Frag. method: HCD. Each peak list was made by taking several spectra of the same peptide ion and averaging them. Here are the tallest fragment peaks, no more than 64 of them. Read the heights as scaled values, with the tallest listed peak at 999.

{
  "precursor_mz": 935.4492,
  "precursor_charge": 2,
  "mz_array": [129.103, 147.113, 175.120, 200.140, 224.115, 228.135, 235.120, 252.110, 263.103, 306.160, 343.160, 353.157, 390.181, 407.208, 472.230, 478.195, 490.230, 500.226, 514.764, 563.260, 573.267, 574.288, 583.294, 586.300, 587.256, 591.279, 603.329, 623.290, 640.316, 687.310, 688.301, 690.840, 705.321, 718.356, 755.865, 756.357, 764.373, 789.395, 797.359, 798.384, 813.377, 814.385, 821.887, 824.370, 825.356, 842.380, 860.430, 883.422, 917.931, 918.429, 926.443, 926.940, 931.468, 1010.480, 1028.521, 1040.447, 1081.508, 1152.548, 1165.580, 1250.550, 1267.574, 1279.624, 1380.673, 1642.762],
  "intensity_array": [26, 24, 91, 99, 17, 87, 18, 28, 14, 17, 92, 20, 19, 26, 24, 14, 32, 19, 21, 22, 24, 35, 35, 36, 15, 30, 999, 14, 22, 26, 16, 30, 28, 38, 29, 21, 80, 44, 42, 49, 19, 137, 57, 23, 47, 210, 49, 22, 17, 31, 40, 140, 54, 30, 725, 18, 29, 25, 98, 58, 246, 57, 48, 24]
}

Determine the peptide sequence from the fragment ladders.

Precursor record: m/z 935.4492 | charge 2+ | neutral mass 1868.884 Da.

y series (read from the C-terminus; start 19.018, water plus a proton):
y1 175.120: +156.102 = R
y2 306.160: +131.040 = M
y3 407.208: +101.048 = T
y5 603.329: +196.121 = a mass that would fit P + V
y6 718.356: +115.027 = D
y7 789.395: +71.039 = A
y8 860.430: +71.035 = A
y9 931.468: +71.038 = A
y10 1028.521: +97.053 = P
y11 1165.580: +137.059 = H
y12 1279.624: +114.044 = N
y13 1380.673: +101.049 = T
y15 1642.762: +262.089 = a mass that would fit D + F, or M + M
Intact peptide (MH+) less the final y ion: 227.13 = a mass that would fit A + R, or L/I + N, or Q + V

Reading from the N-terminal end, the b series starts at a proton (1.007):
b2 228.135: +227.128 = a mass that would fit A + R, or L/I + N, or Q + V
b3 343.160: +115.025 = D
b4 490.230: +147.070 = F
b5 591.279: +101.049 = T
b6 705.321: +114.042 = N
b7 842.380: +137.059 = H
b9 1010.480: +168.100 = a mass that would fit A + P
b10 1081.508: +71.028 = A
b11 1152.548: +71.040 = A
b12 1267.574: +115.026 = D

Putting the steps together: {227.128}DFTNHPAAAD{196.121}TMR. This is not a full sequence.

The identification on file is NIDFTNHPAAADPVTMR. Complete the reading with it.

NI weighs 227.127, for the gap of 227.128.
PV weighs 196.121, for the gap of 196.121.
The peptide's calculated mass is 1868.884 Da.

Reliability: 0.99
Explained peaks: y_1 175.120; a_2 200.140; int NH-CO 224.115; b_2 228.135; int HP 235.120; int NH 252.110; int DF 263.103; y_2 306.160; b_3 343.160; int TNH 353.157; y_3-NH3 390.181; y_3 407.208; int DFTN 478.195; b_4 490.230; int FTNH 500.226; y_10++ 514.764; b_5-H2O 573.267; y_11-H2O++ 574.288; y_11++ 583.294; y_5-NH3 586.300; b_5 591.279; y_5 603.329; y_12++ 640.316; b_6-H2O 687.310; b_6-NH3 688.301; y_13++ 690.840; b_6 705.321; y_6 718.356; y_14-NH3++ 755.865; y_14-NH3++ 13C 756.357; y_14++ 764.373; y_7 789.395; y_15-NH3++ 813.377; a_7 814.385; y_15++ 821.887; b_7-H2O 824.370; b_7-NH3 825.356; b_7 842.380; y_8 860.430; parent-H2O++ 926.443; parent-NH3++ 926.940; y_9 931.468; b_9 1010.480; y_10 1028.521; b_10 1081.508; b_11 1152.548; y_11 1165.580; b_12-NH3 1250.550; b_12 1267.574; y_12 1279.624; y_13 1380.673; y_15 1642.762